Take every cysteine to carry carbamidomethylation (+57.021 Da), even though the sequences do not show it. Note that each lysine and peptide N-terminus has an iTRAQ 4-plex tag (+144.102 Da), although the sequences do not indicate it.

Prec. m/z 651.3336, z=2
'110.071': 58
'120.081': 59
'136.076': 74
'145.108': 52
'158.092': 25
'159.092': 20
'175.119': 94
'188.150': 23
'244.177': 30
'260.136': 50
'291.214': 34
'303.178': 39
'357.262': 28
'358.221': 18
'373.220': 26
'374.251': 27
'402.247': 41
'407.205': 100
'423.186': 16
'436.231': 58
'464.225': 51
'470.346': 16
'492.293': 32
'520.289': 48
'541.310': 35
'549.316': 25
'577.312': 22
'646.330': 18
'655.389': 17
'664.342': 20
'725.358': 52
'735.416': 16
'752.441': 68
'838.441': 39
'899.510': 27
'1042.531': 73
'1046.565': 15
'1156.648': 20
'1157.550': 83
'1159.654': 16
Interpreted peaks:
175.119,y1 +R
725.358,y6
838.441,y7 +L
1042.531,y9 +GF
260.136,b1 +D
464.225,b3 +GF
577.312,b4 +L
664.342,b5 +S
158.092,y1-NH3
646.330,b5-H2O
436.231,a3
549.316,a4
120.081,F immonium
145.108,cleaved tag
Candidate: DGFLSFQTSR
Chance of being right: 99%
Other contenders: nothing close
Modified residues: only the fixed ones
Formula: C55[13C]3H88N15[15N]O18
Calculated mass: 1300.6534 Da
Error: -0.5 ppm
Explained intensity: 41%
Cleavages seen: 5 of 9
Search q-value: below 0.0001
Stretches of unproven order: G2-F3, F6-S9

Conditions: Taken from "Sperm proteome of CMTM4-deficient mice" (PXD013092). The sample under study is from Mus musculus. Conditions of this sample: material: sperm; itraq mix: Cmtm4 knockout and wild type. Protease used: trypsin. What were the spectra measured on? Q Exactive.